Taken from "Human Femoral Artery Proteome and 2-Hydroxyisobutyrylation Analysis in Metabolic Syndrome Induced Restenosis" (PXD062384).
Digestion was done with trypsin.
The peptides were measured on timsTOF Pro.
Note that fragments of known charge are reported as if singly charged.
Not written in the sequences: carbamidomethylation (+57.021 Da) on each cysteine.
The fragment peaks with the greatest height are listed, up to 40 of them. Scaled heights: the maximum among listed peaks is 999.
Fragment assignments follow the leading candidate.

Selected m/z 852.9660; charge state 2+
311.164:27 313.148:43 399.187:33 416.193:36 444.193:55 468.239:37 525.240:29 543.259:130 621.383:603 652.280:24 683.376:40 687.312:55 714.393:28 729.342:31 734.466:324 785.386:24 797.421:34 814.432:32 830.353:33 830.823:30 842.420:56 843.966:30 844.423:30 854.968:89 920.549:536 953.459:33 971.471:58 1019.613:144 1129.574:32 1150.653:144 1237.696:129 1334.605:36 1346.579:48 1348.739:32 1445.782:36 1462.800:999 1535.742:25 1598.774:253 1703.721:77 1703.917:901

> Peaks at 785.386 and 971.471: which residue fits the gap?
Gap 186.085: tryptophan (W), residue mass 186.079.

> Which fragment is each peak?
621.383 = y(5), 734.466 = y(6), 920.549 = y(7), 1019.613 = y(8), 1150.653 = y(9), 1237.696 = y(10), 683.376 = y(11)^2, 1462.800 = y(12), 785.386 = b(7), 971.471 = b(8), 1445.782 = y(12)-17, 953.459 = b(8)-18, 843.966 = precursor-18^2, 313.148 = PQS internal, 444.193 = PQSM internal, 543.259 = PQSMV internal, 729.342 = PQSMVW internal

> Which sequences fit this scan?
LEPQSMVWLPVLHR
Estimated probability: 0.99
Other candidates: none

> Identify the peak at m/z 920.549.
The signal at m/z 920.549 is annotated y(7): the last 7 residues (WLPVLHR), charge 1+.

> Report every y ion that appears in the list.
y5, y6, y7, y8, y9, y10, y11 and y12.

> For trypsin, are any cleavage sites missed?
No missed cleavages.